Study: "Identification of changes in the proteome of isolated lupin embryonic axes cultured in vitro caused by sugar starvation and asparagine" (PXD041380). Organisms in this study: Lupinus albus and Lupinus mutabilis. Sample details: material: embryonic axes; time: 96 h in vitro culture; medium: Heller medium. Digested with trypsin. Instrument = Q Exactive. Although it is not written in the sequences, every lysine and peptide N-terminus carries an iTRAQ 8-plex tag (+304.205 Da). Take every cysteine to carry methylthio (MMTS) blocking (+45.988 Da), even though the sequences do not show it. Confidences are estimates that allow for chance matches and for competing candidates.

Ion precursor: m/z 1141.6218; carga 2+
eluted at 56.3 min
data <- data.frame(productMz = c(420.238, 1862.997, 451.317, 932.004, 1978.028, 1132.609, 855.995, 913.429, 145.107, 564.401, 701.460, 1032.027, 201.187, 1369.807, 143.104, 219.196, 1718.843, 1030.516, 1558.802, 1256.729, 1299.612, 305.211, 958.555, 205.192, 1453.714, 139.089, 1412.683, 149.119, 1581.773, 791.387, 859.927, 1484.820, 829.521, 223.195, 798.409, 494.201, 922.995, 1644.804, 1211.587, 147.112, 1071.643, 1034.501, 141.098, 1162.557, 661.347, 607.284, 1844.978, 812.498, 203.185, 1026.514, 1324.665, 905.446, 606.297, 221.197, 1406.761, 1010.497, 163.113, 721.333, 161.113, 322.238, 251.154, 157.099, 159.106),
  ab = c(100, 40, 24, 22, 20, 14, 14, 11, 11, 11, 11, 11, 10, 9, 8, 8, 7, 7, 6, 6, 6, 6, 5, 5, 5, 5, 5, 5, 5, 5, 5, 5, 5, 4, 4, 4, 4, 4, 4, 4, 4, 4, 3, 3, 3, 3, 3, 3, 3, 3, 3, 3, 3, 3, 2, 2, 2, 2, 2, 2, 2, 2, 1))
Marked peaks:
m/z 451.317: y1 +K
m/z 564.401: y2 +I
m/z 701.460: y3 +H
m/z 829.521: y4 +Q
m/z 958.555: y5 +E
m/z 1071.643: y6 +L
m/z 1256.729: y8 +NA
m/z 1369.807: y9 +I
m/z 1484.820: y10 +D
m/z 1862.997: y14
m/z 932.004: y14++
m/z 420.238: b1 +D
m/z 661.347: b4 +PSG
m/z 798.409: b5 +H
m/z 913.429: b6 +D
m/z 1026.514: b7 +I
m/z 1211.587: b9 +NA
m/z 606.297: b9++
m/z 1324.665: b10 +L
m/z 1453.714: b11 +E
m/z 1581.773: b12 +Q
m/z 791.387: b12++
m/z 1718.843: b13 +H
m/z 859.927: b13++
m/z 812.498: y4-NH3
m/z 1844.978: y14-H2O
m/z 922.995: y14-H2O++
m/z 1132.609: precursor-H2O++
m/z 494.201: int(PSGHD)
m/z 607.284: int(PSGHDI)
m/z 305.211: whole tag
Rank 1: DPSGHDINALEQHIK
How sure: 99%
Could also be: none close
Modifications: only the fixed ones
Formula: C85[13C]14H160N28[15N]2O31
Theoretical neutral mass: 2281.2276 Da
Precursor mass error: +0.6 ppm
Matched intensity: 66%
Bonds covered: 11 of 14
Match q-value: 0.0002
Measured neutral mass: 2281.229 Da
Residues whose order the peaks leave open: P2-G4, N8-A9